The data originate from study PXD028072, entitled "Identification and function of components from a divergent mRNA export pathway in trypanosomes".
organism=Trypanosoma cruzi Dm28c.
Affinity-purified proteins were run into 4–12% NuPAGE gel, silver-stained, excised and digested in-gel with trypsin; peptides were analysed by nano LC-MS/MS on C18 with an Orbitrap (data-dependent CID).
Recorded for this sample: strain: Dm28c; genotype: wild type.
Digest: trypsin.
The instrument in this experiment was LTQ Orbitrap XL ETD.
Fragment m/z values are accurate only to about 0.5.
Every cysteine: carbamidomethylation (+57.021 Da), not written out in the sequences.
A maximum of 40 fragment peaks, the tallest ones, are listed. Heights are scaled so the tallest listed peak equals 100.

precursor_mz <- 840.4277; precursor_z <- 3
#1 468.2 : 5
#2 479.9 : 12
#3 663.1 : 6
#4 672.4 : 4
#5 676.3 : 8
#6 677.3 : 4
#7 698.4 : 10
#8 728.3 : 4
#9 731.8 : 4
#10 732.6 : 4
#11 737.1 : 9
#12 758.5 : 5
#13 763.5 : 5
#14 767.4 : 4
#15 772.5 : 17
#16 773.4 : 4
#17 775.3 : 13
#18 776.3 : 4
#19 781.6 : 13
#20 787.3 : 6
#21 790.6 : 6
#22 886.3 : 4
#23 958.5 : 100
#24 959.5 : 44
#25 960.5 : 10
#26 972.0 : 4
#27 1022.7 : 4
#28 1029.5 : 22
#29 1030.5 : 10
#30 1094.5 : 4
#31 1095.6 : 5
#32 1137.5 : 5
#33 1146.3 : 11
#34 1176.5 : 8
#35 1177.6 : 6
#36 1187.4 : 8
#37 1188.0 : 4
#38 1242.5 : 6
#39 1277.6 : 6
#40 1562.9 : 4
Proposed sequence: VETGT[Formyl]MKPGDVVTFAPANVTTEVK (low, 60%); VET[Formyl]GTMKPGDVVTFAPANVTTEVK (very low, 10%); [Formyl]-VETGTMKPGDVVTFAPANVTTEVK (very low, 10%)
Precursor neutral mass: 2518.261 Da
Ion assignments for the first candidate:
y9++: 479.9
b13++: 672.4
y6: 676.3
y6 isotope: 677.3
b14-H2O++ or b14-NH3++: 737.1
b15-H2O++: 772.5
b7: 775.3
b7 isotope: 776.3
b15++: 781.6
y9: 958.5
y9 isotope: 959.5
b19++: 972.0
b20++: 1022.7
y10: 1029.5
y10 isotope: 1030.5
y21++: 1095.6
y22++: 1146.3
y11: 1176.5
y11 isotope: 1177.6
b23++: 1187.4
b12: 1242.5
y12: 1277.6